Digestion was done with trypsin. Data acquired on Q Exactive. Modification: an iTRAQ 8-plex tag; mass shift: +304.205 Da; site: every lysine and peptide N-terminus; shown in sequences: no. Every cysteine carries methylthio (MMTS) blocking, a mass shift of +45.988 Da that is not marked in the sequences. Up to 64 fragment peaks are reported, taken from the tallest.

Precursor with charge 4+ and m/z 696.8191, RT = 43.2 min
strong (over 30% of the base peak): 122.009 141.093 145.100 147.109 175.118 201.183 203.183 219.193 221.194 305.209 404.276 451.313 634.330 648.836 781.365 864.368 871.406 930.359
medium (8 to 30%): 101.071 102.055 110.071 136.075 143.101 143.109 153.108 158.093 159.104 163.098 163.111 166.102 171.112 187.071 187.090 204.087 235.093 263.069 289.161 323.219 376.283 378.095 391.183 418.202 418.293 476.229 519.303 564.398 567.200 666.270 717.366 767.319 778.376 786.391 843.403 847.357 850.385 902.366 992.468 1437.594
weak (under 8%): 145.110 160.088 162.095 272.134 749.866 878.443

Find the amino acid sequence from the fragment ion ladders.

For precursor m/z 696.8191 and charge 4+: neutral mass 2783.247 Da.

Reading from the C-terminal end, the y series starts at water plus a proton (19.018):
y1 175.118: +156.100 = R
y2 289.161: +114.043 = N
y3 418.202: +129.041 = E
y4 567.200: +148.998 = C(+45.99)
y5 666.270: +99.070 = V
y6 767.319: +101.049 = T
y7 864.368: +97.049 = P
Whole peptide (MH+) minus the last y ion: 1919.89 = unidentified residues

Reading from the N-terminal end, the b series starts at a proton (1.007):
b1 404.276: +403.269 = V with the terminal +304.21
b2 519.303: +115.027 = D
b3 634.330: +115.027 = D
b4 781.365: +147.035 = M(+15.99)
b5 930.359: +148.994 = C(+45.99)

Between the cleavages of b 930.359 and y 864.368, by the precursor mass: 990.53 = unidentified residues

So far the sequence reads VDDM[Oxidation]C[990.53 Da]PTVCENR, with masses in place of the unread parts.

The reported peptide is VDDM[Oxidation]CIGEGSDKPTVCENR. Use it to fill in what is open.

The gap of 990.53 is IGEGSDK[iTRAQ8plex], calculated 990.529.
The peptide's calculated mass is 2783.252 Da.

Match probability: 0.99
Peak labels:
102.055,Imm-E
158.093,y1-17
171.112,int(IG)
175.118,y1
187.071,int(GE)
263.069,int(DM[Oxidation])
272.134,y2-17
289.161,y2
305.209,whole tag
376.283,a1
378.095,int(DDM[Oxidation])
404.276,b1
418.202,y3
519.303,b2
567.200,y4
634.330,b3
648.836,y8(2+)
666.270,y5
717.366,b4-64
749.866,y10(2+)
767.319,y6
778.376,y11(2+)
781.365,b4
864.368,y7
871.406,y13(2+)
902.366,a5
930.359,b5